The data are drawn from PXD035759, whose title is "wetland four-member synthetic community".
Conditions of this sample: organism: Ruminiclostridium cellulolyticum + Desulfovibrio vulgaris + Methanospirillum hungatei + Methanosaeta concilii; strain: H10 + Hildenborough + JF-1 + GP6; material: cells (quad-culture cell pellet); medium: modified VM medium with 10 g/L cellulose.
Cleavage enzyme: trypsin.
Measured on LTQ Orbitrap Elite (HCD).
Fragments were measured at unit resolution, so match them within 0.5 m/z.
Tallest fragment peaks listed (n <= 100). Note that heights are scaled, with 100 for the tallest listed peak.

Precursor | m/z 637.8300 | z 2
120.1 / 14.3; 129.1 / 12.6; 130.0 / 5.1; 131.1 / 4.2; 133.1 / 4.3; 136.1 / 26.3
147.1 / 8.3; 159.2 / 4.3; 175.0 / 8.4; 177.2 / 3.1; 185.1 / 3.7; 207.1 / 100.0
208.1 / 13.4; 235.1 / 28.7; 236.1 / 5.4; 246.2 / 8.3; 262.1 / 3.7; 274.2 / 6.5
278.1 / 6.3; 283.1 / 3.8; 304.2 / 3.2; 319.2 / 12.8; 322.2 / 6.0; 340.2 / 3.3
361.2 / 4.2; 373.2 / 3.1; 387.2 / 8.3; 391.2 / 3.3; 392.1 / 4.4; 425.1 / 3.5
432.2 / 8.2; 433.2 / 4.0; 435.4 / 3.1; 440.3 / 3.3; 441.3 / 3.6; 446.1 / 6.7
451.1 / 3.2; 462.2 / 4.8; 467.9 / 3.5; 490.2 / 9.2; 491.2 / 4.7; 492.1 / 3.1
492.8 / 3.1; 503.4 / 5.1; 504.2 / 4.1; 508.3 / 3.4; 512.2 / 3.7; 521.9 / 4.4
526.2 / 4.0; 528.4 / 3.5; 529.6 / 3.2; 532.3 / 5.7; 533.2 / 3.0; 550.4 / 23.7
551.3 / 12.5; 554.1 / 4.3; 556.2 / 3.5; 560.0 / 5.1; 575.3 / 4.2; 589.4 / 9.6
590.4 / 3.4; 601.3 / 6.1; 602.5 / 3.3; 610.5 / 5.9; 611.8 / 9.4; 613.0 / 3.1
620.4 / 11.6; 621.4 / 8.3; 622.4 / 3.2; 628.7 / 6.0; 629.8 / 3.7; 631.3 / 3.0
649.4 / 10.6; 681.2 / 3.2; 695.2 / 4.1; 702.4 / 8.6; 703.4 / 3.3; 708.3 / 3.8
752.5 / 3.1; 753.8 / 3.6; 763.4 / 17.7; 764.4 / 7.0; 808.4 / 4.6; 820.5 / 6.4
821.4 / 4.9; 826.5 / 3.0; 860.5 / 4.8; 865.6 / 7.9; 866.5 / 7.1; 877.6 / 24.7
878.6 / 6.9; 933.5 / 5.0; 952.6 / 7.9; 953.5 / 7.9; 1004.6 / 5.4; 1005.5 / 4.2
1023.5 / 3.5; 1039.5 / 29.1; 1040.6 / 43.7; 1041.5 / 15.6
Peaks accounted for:
175.0: y_1 +R
274.2: y_2 +V
387.2: y_3 +I
550.4: y_4 +Y
649.4: y_5 +V
763.4: y_6 +N
877.6: y_7 +N
1040.6: y_8 +Y
235.1: b_2 +SF
512.2: b_4 +YN
1023.5: y_8-17
708.3: b_6-17
207.1: a_2
120.1: immonium F
136.1: immonium Y
764.4: y_6 iso1
878.6: y_7 iso1
1041.5: y_8 iso1
Proposed peptides:
1. SFYNNVYIVR, confident
Mods: none | Chemical formula: C60H87N15O16 | Precursor error: -0.1 ppm | Intensity explained: 44% | Bond coverage: 8 of 9 | Source protein: PpiC-type peptidyl-prolyl cis-trans isomerase (Ccel_0751, B8I7X2) | Position in protein: 155-164 | Protein's organism: Ruminiclostridium cellulolyticum | Precursor neutral mass: 1273.645 Da | Order not fixed by the main ion series: S1-F2